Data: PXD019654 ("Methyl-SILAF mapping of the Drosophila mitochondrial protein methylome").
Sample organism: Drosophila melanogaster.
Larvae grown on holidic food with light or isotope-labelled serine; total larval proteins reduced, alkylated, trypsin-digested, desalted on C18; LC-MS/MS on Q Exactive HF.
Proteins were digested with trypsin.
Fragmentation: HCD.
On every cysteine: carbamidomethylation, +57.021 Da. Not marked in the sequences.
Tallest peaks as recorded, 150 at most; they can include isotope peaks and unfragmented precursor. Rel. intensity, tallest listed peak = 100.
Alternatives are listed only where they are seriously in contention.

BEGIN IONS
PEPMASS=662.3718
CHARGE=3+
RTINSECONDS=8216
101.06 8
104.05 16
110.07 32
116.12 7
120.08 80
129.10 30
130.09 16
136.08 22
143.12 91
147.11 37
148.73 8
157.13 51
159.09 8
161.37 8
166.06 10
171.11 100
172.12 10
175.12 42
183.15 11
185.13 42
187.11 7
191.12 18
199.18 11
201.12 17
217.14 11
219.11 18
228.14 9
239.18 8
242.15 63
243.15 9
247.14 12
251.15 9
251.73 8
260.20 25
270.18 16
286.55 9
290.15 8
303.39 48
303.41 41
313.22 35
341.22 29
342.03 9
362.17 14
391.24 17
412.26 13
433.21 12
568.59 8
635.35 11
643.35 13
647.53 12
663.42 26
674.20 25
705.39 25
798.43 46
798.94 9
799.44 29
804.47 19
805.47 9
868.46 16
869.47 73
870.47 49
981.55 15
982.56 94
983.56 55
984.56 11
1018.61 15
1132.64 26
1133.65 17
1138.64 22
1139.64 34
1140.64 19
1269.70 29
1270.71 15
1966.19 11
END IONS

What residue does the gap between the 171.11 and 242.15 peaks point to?
The gap amounts to 71.04; the matching residue is alanine (A) at residue mass 71.04.

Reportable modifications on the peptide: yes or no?
No modification to report.

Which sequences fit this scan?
{"VAAFVDIHNTLVNSLMIK": "99%"}

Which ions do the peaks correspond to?
M immonium	104.05
H immonium	110.07
F immonium	120.08
y1-H2O	129.10
y1-NH3	130.09
a2	143.12
y1	147.11
b2	171.11
b2 iso1	172.12
b3	242.15
b3 iso1	243.15
y2	260.20
internal AAF	290.15
internal FVD	362.17
y3	391.24
internal AFVD	433.21
y11++	635.35
y6	705.39
y7	804.47
y9	1018.61
y10	1132.64
y10 iso1	1133.65
y11	1269.70
y11 iso1	1270.71